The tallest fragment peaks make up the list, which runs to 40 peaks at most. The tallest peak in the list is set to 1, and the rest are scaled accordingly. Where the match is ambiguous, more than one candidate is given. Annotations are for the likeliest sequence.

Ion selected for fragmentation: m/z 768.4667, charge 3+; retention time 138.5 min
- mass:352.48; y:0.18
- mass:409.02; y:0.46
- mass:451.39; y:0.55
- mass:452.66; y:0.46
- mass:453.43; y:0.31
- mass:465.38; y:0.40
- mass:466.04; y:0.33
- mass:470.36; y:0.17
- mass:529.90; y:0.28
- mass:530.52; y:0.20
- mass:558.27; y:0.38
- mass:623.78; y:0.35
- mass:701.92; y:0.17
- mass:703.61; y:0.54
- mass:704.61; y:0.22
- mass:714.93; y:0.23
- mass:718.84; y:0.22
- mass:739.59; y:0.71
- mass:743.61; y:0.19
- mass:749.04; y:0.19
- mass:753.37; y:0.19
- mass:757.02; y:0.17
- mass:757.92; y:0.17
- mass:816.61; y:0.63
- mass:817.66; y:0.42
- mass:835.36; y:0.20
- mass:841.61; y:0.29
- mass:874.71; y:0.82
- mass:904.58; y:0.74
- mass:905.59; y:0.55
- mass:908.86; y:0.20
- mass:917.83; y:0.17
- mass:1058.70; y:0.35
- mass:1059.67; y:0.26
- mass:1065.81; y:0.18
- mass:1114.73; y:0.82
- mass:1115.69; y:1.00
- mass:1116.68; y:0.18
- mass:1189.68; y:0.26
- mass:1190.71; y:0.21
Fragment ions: 470.36 = y4; 904.58 = y8; 1114.73 = y10; 623.78 = y11^2; 703.61 = b4; 352.48 = b4^2; 816.61 = b5; 1058.70 = b7; 529.90 = b7^2; 1189.68 = b8; 749.04 = b11^2; 917.83 = b14^2; 908.86 = b14-18^2; 558.27 = y10^2 or y15^3; 704.61 = b4 M+1; 817.66 = b5 M+1; 905.59 = y8 M+1; 1059.67 = b7 M+1; 1190.71 = b8 M+1
ID: (+304.21)-ITIALLEMPLPVTHPVVR (high)
Modified residues: a TMTpro tag on the N-terminus
Calculated mass: 2302.3771 Da
Mass error: +0.5 ppm
Intensity explained: 48%
Bonds covered: 7 of 17
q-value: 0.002
Protein: Alpha-2-macroglobulin (A2M, Q7SIH1)
Location: 1142-1159
Termini: one end was not made by the enzyme
Residues whose order the peaks leave open: I1-A4, L6-E7, P9-L10, V12-H14, P15-R18

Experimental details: Sampled organism(s): Homo sapiens. Sample details: strain: HEK293T; material: cultured cells; extract: AHA-labelled newly synthesized proteins, streptavidin enrichment. Digestion of the proteins employed trypsin. These are CID spectra acquired on Orbitrap Fusion Lumos. Fragment masses are of low resolution, good to about 0.5 m/z.